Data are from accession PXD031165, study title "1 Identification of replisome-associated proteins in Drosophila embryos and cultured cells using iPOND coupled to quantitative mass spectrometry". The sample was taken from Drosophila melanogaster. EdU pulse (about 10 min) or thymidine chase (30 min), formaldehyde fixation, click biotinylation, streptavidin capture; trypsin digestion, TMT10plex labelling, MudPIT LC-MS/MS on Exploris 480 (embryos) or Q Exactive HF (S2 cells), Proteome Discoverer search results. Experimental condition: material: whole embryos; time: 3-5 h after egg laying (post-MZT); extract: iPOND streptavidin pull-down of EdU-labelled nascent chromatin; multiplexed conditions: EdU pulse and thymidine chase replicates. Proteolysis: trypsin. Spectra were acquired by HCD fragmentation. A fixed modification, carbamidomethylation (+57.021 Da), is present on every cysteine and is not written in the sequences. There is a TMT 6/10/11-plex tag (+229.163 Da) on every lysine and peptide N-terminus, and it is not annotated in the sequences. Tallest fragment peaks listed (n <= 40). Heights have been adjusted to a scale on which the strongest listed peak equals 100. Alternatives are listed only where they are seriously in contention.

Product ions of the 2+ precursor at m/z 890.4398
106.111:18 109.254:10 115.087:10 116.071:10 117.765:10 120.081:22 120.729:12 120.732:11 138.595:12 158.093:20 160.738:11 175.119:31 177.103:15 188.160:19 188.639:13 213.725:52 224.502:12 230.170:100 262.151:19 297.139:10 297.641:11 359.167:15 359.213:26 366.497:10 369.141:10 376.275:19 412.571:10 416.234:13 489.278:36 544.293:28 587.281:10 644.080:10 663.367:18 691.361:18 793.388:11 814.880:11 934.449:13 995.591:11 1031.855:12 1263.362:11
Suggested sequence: EGAGFENLEDLNSR - confident, 99%
Modifications: only the fixed ones
Theoretical neutral mass: 1778.8638 Da
Explained intensity: 51%
Backbone bonds with an ion: 8 of 13
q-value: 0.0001
Annotation: 120.081 is F immonium, 158.093 is y1-NH3, 175.119 is y1, 230.170 is whole tag, 262.151 is y2, 359.167 is y3-NH3, 359.213 is b1, 416.234 is b2, 489.278 is y4, 544.293 is b4, 587.281 is y5-NH3, 663.367 is a5, 691.361 is b5, 934.449 is b7